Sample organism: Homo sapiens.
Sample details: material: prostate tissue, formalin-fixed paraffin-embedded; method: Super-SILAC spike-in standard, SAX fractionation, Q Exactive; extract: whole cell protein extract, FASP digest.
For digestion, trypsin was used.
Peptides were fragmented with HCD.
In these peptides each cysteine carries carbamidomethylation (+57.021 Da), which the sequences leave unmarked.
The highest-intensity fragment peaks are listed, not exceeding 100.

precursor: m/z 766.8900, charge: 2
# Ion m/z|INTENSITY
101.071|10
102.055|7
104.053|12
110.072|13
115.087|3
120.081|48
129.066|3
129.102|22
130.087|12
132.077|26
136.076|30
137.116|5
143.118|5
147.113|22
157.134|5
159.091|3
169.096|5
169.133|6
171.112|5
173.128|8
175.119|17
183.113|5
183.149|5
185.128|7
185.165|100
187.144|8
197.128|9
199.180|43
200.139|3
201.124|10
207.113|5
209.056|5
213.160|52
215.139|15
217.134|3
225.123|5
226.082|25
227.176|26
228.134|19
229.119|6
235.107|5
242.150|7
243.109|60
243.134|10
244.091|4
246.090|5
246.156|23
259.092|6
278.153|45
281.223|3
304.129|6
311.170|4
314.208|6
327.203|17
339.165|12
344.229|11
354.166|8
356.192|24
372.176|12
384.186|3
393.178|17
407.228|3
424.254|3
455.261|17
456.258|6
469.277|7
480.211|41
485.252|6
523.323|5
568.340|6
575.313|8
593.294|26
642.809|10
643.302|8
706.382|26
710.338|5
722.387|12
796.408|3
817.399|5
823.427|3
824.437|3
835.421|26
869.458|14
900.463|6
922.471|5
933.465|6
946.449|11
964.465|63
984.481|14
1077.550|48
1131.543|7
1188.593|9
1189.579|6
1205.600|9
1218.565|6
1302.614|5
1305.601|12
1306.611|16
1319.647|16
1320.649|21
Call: VLNQLEELLSDMK via the M+1 peak, high, 90%
Share of listed intensity explained: 65% | Measured neutral mass: 1531.765 Da (M+1 peak)
Ions assigned:
147.113  y1 +K
278.153  y2 +M
393.178  y3 +D
480.211  y4 +S
593.294  y5 +L
706.382  y6 +L
835.421  y7 +E
964.465  y8 +E
1077.550  y9 +L
1205.600  y10 +Q
1319.647  y11 +N
213.160  b2 +VL
327.203  b3 +N
455.261  b4 +Q
568.340  b5 +L
129.102  y1-H2O
130.087  y1-NH3
946.449  y8-H2O
1188.593  y10-NH3
1302.614  y11-NH3
185.165  a2
173.128  int. LS-CO
183.113  int. LS-H2O
199.180  int. LL-CO
200.139  int. LN-CO
201.124  int. LS
215.139  int. LE-CO
225.123  int. LE-H2O
227.176  int. LL
228.134  int. LN
242.150  int. QL
243.109  int. NQ
243.134  int. LE
259.092  int. EE
314.208  int. LLS
354.166  int. LEE-H2O
356.192  int. LNQ
372.176  int. LEE
469.277  int. LNQL
101.071  immonium Q
102.055  immonium E
104.053  immonium M
1320.649  y11 M+1